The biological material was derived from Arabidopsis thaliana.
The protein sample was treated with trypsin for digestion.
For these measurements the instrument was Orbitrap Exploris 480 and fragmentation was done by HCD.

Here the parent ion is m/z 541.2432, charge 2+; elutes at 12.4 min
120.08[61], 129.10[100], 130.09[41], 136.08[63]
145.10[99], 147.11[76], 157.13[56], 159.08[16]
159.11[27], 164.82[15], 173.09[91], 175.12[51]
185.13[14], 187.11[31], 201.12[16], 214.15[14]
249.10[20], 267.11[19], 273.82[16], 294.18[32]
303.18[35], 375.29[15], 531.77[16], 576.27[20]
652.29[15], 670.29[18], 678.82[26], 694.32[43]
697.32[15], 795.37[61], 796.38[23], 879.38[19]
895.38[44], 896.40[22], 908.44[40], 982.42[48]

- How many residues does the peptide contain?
  9 residues long.

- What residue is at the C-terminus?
  Lysine, written K.

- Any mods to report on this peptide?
  No, there is none to report.

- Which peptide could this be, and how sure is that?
  VSNEENDFK
Estimated confidence: 0.99

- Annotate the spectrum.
  129.10: y1-18
147.11: y1
120.08: imm. F
982.42: y8
895.38: y7
130.09: y1-17
294.18: y2
187.11: b2
159.11: a2
652.29: y5

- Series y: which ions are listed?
  y1, y2, y5, y7 and y8.